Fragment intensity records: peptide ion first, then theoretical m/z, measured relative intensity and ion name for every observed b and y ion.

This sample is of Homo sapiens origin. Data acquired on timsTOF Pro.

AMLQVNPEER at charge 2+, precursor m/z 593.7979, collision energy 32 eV
203.08 (83) (b_2)
304.16 (37) (y_2)
316.17 (36) (b_3)
433.20 (33) (y_3)
444.23 (4) (b_4)
530.26 (45) (y_4)
543.30 (29) (b_5)
644.30 (100) (y_5)
743.37 (36) (y_6)
871.43 (75) (y_7)
984.51 (42) (y_8)

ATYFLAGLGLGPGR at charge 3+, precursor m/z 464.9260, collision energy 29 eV
335.21 (35) (y_7(2+))
386.21 (84) (y_4)
499.30 (56) (y_5)
529.31 (100) (y_11(2+))
556.32 (36) (y_6)
669.40 (65) (y_7)

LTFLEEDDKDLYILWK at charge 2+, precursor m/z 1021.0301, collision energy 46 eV
333.19 (71) (y_2)
362.21 (50) (b_3)
446.28 (82) (y_3)
604.33 (100) (b_5)
963.43 (81) (b_8)
1193.66 (78) (y_9)
1206.55 (74) (b_10)
1482.70 (17) (b_12)